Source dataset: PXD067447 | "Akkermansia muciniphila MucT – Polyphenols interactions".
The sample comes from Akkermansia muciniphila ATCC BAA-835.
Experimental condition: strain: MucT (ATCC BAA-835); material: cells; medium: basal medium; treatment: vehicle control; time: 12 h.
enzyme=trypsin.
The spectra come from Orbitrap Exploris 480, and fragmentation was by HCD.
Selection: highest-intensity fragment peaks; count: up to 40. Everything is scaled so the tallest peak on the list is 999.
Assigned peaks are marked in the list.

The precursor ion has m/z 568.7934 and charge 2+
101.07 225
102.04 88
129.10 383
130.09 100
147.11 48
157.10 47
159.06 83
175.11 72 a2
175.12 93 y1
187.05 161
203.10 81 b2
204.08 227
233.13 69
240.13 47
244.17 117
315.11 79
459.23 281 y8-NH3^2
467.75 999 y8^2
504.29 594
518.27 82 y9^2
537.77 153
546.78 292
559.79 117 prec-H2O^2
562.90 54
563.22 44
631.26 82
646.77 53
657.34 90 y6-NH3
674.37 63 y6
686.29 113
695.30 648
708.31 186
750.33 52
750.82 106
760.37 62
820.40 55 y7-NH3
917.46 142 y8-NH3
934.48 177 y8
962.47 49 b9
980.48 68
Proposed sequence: TTPYNATGRR (0.75); or none of these (0.25)
Neutral mass: 1135.572 Da